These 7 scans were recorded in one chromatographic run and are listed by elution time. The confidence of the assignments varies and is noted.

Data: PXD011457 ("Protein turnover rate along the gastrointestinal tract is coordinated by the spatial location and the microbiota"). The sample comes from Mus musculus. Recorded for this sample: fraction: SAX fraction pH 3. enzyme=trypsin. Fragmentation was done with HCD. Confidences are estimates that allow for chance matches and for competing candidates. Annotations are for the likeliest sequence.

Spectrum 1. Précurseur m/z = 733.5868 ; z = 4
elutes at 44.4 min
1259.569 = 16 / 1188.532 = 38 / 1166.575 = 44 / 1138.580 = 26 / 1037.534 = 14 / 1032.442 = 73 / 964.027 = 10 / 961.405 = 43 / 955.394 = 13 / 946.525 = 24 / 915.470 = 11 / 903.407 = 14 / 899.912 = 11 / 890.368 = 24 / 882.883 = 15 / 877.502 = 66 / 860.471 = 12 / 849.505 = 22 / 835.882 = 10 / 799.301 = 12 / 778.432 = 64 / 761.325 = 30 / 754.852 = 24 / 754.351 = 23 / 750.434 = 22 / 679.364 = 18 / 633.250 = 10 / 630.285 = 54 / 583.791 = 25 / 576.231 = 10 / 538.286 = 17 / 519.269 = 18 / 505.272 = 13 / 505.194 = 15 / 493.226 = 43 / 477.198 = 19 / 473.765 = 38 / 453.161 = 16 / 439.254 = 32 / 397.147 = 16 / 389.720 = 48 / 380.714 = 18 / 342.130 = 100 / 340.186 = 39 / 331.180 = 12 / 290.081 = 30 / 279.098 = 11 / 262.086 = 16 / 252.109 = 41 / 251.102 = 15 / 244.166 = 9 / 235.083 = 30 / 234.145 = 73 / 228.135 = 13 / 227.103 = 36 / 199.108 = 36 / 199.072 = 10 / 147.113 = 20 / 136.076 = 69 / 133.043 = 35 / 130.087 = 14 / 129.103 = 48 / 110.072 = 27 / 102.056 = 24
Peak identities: y1+ +K = 147.11, y2+ +S = 234.15, y5+ +GSD = 493.23, y6+ +H = 630.29, y7+ +M = 761.33, y8+ +E = 890.37, y9+ +A = 961.41, y10+ +A = 1032.44, y12+ +GV = 1188.53, y13+ +A = 1259.57, b2+ +NH = 252.11, b6+ = 679.36, b6++ = 340.19, b7+ +V = 778.43, b7++ = 389.72, b8+ +V = 877.50, b8++ = 439.25, b9+ +C[+57.0215] = 1037.53, b9++ = 519.27, b10+ +E = 1166.58, b10++ = 583.79, b13++ +PED = 754.35, b14++ +Y = 835.88, b16++ +AG = 899.91, y1-H2O+ = 129.10, y1-NH3+ = 130.09, b2-NH3+ = 235.08, b6-H2O++ = 331.18, b7-H2O++ = 380.71, b8-NH3+ = 860.47, a7+ = 750.43, a8+ = 849.51, a10+ = 1138.58, EP-CO internal = 199.11, EP internal = 227.10, AGV internal = 228.14, DY-CO internal = 251.10, C[+57.0215]E-CO internal = 262.09, DY internal = 279.10, C[+57.0215]E internal = 290.08, PED internal = 342.13, HGSD internal = 397.15, PEDY internal = 505.19, PEDYA internal = 576.23, PEDYAG internal = 633.25, imm E = 102.06, imm H = 110.07, imm C(cam) = 133.04, imm Y = 136.08, b13++ isotope = 754.85
Ranked matches:
#1 NHARVTVVC[+57.0215]EPEDYAGVAAEMHGSDSK as its M+2 isotope (high, 99%)
Calculated monoisotopic mass: 2928.3131 Da
Share of listed intensity explained: 88%
Source protein: Bifunctional purine biosynthesis protein ATIC (Atic, Q9CWJ9)
Position in protein: 138-164
Residues whose order the peaks leave open: N1-H2, A3-T6, P11-D13, G23-D25

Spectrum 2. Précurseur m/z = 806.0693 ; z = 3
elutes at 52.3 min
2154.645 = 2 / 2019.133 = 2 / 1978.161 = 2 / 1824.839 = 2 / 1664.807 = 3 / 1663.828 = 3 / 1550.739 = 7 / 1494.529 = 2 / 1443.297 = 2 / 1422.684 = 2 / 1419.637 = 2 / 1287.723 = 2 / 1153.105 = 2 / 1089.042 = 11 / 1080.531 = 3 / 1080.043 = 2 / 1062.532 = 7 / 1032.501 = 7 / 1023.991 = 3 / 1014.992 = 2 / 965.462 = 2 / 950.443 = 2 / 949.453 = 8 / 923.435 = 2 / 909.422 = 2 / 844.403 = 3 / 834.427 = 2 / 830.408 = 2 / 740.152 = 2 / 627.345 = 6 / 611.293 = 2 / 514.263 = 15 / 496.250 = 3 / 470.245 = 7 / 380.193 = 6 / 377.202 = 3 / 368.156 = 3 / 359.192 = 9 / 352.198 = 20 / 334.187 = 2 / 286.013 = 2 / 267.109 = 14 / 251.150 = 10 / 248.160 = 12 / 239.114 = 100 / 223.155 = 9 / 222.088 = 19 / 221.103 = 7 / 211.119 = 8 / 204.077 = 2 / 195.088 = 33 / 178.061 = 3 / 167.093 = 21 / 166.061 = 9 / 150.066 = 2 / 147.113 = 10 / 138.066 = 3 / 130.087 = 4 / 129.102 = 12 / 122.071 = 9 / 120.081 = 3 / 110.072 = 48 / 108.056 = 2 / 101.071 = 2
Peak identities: y1+ +K = 147.11, y2+ +T = 248.16, y3+ +E = 377.20, y4+ +H = 514.26, y5+ +L = 627.35, y17++ = 1032.50, y18++ +I = 1089.04, b2+ +TH = 239.11, b3+ +I = 352.20, b5+ +C[+57.0215]V = 611.29, b8++ +TRA = 470.25, y1-H2O+ = 129.10, y1-NH3+ = 130.09, y3-H2O+ = 359.19, y4-H2O+ = 496.25, y17-NH3++ = 1023.99, y18-H2O++ = 1080.04, y18-NH3++ = 1080.53, b2-H2O+ = 221.10, b3-H2O+ = 334.19, a2+ = 211.12, HI-CO internal = 223.16, HI internal = 251.15, HE internal = 267.11, HET internal = 368.16, LHE internal = 380.19, imm Q = 101.07, imm H = 110.07, imm F = 120.08
Ranked matches:
#1 THIC[+57.0215]VTRAFVDSC[+57.0215]LQLHETK as its M+1 isotope (fairly high, 90%)
Calculated monoisotopic mass: 2414.1835 Da
Share of listed intensity explained: 66%
Source protein: Long-chain specific acyl-CoA dehydrogenase, mitochondrial (Acadl, P51174)
Position in protein: 339-358
Residues whose order the peaks leave open: T1-H2, C4-V5, T6-A8, F9-Q15

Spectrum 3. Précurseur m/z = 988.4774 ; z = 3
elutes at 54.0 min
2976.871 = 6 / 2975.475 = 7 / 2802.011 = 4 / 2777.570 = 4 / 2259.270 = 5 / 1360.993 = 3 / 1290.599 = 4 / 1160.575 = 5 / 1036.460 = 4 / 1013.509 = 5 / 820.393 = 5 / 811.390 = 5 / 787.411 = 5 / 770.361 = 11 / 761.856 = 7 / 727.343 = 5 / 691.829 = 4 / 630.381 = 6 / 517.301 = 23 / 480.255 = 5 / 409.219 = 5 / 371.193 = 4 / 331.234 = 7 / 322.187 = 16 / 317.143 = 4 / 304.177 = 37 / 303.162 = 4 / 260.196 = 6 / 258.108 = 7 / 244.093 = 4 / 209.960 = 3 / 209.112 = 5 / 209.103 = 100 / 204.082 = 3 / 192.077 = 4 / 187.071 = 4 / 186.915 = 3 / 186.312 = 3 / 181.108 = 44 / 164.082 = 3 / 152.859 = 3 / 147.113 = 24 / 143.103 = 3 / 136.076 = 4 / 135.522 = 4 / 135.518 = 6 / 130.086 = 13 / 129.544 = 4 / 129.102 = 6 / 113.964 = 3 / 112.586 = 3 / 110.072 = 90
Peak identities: y1+ +K = 147.11, y2+ +L = 260.20, y3+ +A = 331.23, y5+ +GE = 517.30, y6+ +I = 630.38, y11+ = 1160.58, b2+ +HA = 209.10, b3+ +L = 322.19, b4+ +S = 409.22, b5+ +A = 480.26, b14++ = 770.36, y1-H2O+ = 129.10, y1-NH3+ = 130.09, b3-H2O+ = 304.18, a2+ = 181.11, GE internal = 187.07, NE internal = 244.09, GEA internal = 258.11, IGEA internal = 371.19, imm H = 110.07, imm Y = 136.08
Ranked matches:
#1 HALSAGYRHIDC[+57.0215]ASVYGNETEIGEALK as its M+2 isotope (fairly high, 90%)
Calculated monoisotopic mass: 2960.4087 Da
Share of listed intensity explained: 76%
Residues whose order the peaks leave open: H1-A2, G6-S14, V15-Y16, G17-E21, G23-E24

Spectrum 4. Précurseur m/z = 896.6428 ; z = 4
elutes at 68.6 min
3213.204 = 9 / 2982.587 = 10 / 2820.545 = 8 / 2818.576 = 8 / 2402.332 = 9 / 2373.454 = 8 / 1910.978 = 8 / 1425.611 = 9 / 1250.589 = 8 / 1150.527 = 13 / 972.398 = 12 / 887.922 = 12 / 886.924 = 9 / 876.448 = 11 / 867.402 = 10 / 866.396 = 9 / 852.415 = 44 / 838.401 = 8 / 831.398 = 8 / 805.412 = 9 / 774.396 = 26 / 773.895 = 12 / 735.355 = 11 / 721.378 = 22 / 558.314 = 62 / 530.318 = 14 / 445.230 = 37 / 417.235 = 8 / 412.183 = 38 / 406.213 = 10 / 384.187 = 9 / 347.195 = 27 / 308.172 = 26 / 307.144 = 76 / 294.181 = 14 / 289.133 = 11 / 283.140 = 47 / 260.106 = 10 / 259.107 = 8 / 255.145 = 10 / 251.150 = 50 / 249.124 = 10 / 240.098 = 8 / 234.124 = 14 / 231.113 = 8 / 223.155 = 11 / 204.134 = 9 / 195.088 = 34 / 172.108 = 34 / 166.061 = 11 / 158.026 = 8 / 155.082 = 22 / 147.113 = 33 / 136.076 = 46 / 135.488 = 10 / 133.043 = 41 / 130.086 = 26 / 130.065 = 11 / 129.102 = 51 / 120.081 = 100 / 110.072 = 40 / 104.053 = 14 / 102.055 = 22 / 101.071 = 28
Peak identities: y1+ +K = 147.11, y2+ +C[+57.0215] = 307.14, y3+ +V = 406.21, y6+ +GRW = 805.41, y7+ +A = 876.45, b2+ +LH = 251.15, b3+ +G = 308.17, b4+ +H = 445.23, b5+ +L = 558.31, b6+ +Y = 721.38, b7+ +M = 852.42, b10+++ +P[+15.9949]GQ = 384.19, y1-H2O+ = 129.10, y1-NH3+ = 130.09, y2-H2O+ = 289.13, a2+ = 223.16, a4+ = 417.24, a5+ = 530.32, HG internal = 195.09, FT-H2O internal = 231.11, FT internal = 249.12, C[+57.0215]V internal = 260.11, imm Q = 101.07, imm E = 102.06, imm M = 104.05, imm H = 110.07, imm F = 120.08, imm C(cam) = 133.04, imm Y = 136.08
Ranked matches:
#1 LHGHLYMP[+15.9949]GQEFTNDC[+57.0215]EQC[+57.0215]VC[+57.0215]NAGRWVC[+57.0215]K as its M+1 isotope (fairly high, 85%)
#2 LHGHLYM[+15.9949]PGQEFTNDC[+57.0215]EQC[+57.0215]VC[+57.0215]NAGRWVC[+57.0215]K as its M+1 isotope (very low, 5%)
Calculated monoisotopic mass: 3581.5156 Da
Share of listed intensity explained: 64%
Source protein: Mucin-2 (Muc2, Q80Z19)
Position in protein: 353-381
Residues whose order the peaks leave open: L1-H2, P8-Q10, E11-N22, G24-W26

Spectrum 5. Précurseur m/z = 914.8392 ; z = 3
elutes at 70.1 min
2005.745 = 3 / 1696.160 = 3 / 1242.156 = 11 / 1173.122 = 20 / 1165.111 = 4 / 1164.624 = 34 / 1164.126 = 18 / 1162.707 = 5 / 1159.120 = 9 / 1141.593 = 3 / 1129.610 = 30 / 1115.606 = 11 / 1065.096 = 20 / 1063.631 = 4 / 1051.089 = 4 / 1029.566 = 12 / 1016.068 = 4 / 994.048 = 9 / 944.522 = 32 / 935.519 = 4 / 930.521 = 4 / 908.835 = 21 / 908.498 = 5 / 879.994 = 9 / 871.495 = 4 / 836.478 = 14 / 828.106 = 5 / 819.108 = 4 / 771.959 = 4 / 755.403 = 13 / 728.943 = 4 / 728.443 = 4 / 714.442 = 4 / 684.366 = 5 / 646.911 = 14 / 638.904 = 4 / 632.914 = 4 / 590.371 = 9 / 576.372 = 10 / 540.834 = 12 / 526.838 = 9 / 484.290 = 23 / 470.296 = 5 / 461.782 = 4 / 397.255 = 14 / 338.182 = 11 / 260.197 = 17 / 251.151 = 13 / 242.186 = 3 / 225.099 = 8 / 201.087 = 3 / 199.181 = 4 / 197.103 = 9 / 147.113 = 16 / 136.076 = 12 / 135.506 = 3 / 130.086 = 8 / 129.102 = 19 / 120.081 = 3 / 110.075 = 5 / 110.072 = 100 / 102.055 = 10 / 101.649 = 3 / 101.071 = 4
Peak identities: y1+ +K = 147.11, y2+ +L = 260.20, y3+ +H = 397.26, y4+ +S = 484.29, y6+ +AE = 684.37, y7+ +A = 755.40, b9++ = 540.83, b10++ +V = 590.37, b11++ +L = 646.91, b12++ +Y = 728.44, b13++ +S = 771.96, b14++ +E = 836.48, b15++ +S = 879.99, b16++ +E = 944.52, b17++ +V = 994.05, b18++ +A = 1029.57, b19++ +A = 1065.10, b20++ +E = 1129.61, b21++ +S = 1173.12, y1-H2O+ = 129.10, y1-NH3+ = 130.09, y2-H2O+ = 242.19, b9-NH3+ = 1063.63, b10-NH3+ = 1162.71, b16-H2O++ = 935.52, b21-H2O++ = 1164.13, b21-NH3++ = 1164.62, a2+ = 199.18, prec-H2O+++ = 908.50, prec-NH3+++ = 908.84, SH-CO internal = 197.10, AE internal = 201.09, SH internal = 225.10, HL internal = 251.15, SHL internal = 338.18, imm E = 102.06, imm H = 110.07, imm Y = 136.08, b12++ isotope = 728.94
Ranked matches:
#1 LLRTRNNVLVLYSESEVAAESHLK as its M+1 isotope (high, 99%)
Calculated monoisotopic mass: 2740.4872 Da
Share of listed intensity explained: 82%
Source protein: Protein disulfide-isomerase A5 (Pdia5, Q921X9)
Position in protein: 40-63
Residues whose order the peaks leave open: L1-L9

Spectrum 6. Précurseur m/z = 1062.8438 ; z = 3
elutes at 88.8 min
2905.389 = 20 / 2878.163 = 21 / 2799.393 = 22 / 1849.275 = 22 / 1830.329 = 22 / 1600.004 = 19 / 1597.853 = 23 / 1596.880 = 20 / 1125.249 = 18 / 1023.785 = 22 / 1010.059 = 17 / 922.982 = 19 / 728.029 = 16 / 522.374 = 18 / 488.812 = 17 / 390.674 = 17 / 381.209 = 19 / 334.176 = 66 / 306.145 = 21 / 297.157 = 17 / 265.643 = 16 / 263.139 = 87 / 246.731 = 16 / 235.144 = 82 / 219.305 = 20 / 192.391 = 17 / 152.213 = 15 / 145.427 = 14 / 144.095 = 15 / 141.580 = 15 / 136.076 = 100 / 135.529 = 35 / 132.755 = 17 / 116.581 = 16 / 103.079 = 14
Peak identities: y15+ = 1596.88, y17++ +TF = 922.98, b2+ +VY = 263.14, b3+ +A = 334.18, y27-NH3+ = 2905.39, a2+ = 235.14, YAA internal = 306.15, imm Y = 136.08
Ranked matches:
#1 VYAAATEDMDC[+57.0215]LTFGSPVLMRHLTASEAK as its M+2 isotope (low, 60%)
#2 anything else (low, 40%)

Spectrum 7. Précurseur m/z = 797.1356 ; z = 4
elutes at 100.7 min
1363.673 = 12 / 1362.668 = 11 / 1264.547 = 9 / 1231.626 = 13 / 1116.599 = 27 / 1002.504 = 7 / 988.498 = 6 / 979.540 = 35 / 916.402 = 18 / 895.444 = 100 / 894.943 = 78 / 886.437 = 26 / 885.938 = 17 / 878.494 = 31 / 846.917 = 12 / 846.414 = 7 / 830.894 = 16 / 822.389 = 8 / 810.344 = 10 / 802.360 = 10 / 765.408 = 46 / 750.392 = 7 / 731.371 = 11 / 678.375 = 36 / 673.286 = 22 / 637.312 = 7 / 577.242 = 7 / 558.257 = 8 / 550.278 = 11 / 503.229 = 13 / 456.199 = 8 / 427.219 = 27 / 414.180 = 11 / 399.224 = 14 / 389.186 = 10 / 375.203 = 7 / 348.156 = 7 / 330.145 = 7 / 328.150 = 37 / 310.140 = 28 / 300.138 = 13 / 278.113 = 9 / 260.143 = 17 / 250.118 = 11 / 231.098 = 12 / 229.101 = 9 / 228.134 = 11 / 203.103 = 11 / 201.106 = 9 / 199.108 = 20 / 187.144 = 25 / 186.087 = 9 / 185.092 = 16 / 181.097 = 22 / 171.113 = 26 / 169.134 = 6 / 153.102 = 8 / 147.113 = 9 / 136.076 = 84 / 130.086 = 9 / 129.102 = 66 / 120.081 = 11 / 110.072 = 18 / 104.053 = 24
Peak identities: y1+ +K = 147.11, y5+ = 678.38, y6+ +S = 765.41, y7+ +I = 878.49, y8+ +T = 979.54, y9+ +H = 1116.60, y10+ +D = 1231.63, y11+ +M = 1362.67, y12++ +V = 731.37, y14++ +TE = 846.41, y15++ +P = 894.94, b2+ +MK = 260.14, b3+ +E = 389.19, b4+ +N = 503.23, b7+ +PMA = 802.36, b8+ +N = 916.40, y1-H2O+ = 129.10, y1-NH3+ = 130.09, y15-H2O++ = 885.94, y15-NH3++ = 886.44, PT-CO internal = 171.11, PT-H2O internal = 181.10, SP internal = 185.09, AN internal = 186.09, PT internal = 199.11, PM-CO internal = 201.11, TT internal = 203.10, PM internal = 229.10, TE internal = 231.10, NY-CO internal = 250.12, NY internal = 278.11, PMA internal = 300.14, PTE-H2O internal = 310.14, PTE internal = 328.15, TISP internal = 399.22, NPMA internal = 414.18, PTEV internal = 427.22, PTEVM internal = 558.26, PMANY internal = 577.24, PTEVMD internal = 673.29, imm M = 104.05, imm H = 110.07, imm F = 120.08, imm Y = 136.08, y14++ isotope = 846.92, y15++ isotope = 895.44, y11+ isotope = 1363.67
Ranked matches:
#1 MKENPMANYTTIPTEVMDHTISPFMRK as its M+3 isotope (high, 99%)
Calculated monoisotopic mass: 3181.5069 Da
Share of listed intensity explained: 87%
Source protein: Sulfotransferase (Sult1a1, E9QNL5)
Position in protein: 235-261
Residues whose order the peaks leave open: M1-K2, P5-A7, Y9-I12, T14-E15, P23-R26